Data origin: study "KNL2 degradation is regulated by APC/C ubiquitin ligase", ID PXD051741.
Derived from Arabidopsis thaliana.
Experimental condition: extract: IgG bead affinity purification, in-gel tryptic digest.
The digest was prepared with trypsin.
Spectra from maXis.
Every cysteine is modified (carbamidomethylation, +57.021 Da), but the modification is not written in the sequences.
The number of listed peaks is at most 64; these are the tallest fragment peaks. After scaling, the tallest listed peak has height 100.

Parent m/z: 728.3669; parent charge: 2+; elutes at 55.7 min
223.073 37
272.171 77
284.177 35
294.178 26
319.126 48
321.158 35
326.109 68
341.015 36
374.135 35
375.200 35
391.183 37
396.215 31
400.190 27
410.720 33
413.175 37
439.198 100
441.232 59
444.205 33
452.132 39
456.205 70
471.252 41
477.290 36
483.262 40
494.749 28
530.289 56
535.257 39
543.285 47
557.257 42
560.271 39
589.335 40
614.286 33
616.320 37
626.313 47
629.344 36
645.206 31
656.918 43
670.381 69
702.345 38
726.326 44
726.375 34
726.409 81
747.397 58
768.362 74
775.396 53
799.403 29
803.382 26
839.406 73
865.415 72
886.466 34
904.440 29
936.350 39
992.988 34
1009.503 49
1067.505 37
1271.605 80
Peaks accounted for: 1271.605 = y11, 272.171 = y2, 768.362 = y6, 839.406 = y7, 747.397 = a8, 775.396 = b8, 1009.503 = y9, 904.440 = b9-H2O
Possible peptides:
#1 IADFGLASFFDPR (0.99)
PTMs: none; Chemical formula: C69H98N16O19; Precursor mass error: -0.1 ppm; Matched intensity: 20%; Backbone bonds with an ion: 6 of 12; Residues the ladder does not order: I1-A2, D3-F4, G5-L6, F9-D11, P12-R13